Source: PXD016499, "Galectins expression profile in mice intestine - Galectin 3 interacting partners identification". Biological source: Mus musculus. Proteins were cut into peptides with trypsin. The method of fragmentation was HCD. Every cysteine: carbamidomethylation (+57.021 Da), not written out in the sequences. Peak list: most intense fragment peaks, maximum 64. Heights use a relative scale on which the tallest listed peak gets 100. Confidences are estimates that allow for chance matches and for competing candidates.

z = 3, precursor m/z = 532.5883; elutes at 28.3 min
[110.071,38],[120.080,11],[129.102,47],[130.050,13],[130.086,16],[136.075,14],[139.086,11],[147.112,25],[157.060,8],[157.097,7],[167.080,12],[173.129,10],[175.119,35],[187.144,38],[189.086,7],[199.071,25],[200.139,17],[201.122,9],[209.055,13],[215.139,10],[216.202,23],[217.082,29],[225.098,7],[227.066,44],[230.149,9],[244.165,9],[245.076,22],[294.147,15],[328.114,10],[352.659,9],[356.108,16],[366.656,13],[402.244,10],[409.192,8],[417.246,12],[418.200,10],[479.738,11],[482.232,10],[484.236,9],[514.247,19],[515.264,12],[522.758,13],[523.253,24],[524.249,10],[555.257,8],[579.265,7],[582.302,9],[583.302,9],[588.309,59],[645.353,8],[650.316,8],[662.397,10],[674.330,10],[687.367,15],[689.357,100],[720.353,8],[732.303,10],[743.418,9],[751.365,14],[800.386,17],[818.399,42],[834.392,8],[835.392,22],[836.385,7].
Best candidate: unassigned
Neutral mass: 1594.743 Da